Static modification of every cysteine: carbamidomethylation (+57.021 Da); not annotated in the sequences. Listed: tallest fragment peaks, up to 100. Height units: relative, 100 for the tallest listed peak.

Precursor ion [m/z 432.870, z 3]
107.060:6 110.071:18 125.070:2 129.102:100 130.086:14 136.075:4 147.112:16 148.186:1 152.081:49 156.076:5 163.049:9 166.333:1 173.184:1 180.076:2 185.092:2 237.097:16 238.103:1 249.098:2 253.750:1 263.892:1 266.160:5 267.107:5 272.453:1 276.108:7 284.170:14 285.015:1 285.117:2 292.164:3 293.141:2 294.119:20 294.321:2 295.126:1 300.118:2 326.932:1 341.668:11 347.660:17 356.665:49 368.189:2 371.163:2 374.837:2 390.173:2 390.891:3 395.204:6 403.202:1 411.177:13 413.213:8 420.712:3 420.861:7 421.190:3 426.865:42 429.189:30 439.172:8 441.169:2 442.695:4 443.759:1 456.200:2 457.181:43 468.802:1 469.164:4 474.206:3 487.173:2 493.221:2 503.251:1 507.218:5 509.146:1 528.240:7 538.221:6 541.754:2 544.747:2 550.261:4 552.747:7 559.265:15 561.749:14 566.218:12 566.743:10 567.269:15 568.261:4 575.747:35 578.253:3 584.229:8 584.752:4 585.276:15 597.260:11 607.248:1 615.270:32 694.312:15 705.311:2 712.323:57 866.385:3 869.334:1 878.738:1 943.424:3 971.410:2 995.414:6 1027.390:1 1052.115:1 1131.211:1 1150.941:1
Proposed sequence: [Acetyl]-HGGYKPSDEHK (99%)
Chemical formula: C56H81N17O19
Calculated mass: 1295.5895 Da
Intensity explained: 83%
Cleavages seen: 10 of 10
Source protein: Creatine kinase B-type (CKB, P12277)
Organism: Homo sapiens
Neutral mass: 1295.588 Da
Order taken from the database: none
Annotation: 110.07 is immonium H | 129.10 is y1-H2O | 130.09 is y1-NH3 | 136.08 is immonium Y | 147.11 is y1 | 152.08 is a1 | 180.08 is b1 | 185.09 is internal-PS | 237.10 is b2 | 238.10 is b2 13C | 249.10 is internal-EH-H2O | 266.16 is y2-H2O | 267.11 is internal-EH | 276.11 is b3-H2O | 284.17 is y2 | 292.16 is internal-YK | 293.14 is b5++ | 294.12 is b3 | 300.12 is internal-PSD | 341.67 is b6++ | 347.66 is y6-H2O++ | 356.67 is y6++ | 395.20 is y3-H2O | 413.21 is y3 | 420.71 is y7++ | 426.87 is p-H2O+++ | 429.19 is a4 | 439.17 is b4-H2O | 442.70 is b8++ | 457.18 is b4 | 469.16 is internal-SDEH | 507.22 is b9++ | 528.24 is y4 | 550.26 is y10-H2O++ | 559.27 is y10++ | 566.22 is internal-PSDEH | 566.74 is b10-H2O++ | 567.27 is b5-H2O | 575.75 is b10++ | 585.28 is b5 | 597.26 is y5-H2O | 615.27 is y5 | 694.31 is y6-H2O | 712.32 is y6 | 995.41 is b9-H2O

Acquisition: The sample material stems from Homo sapiens. enzyme=trypsin. Fragmentation mode: HCD.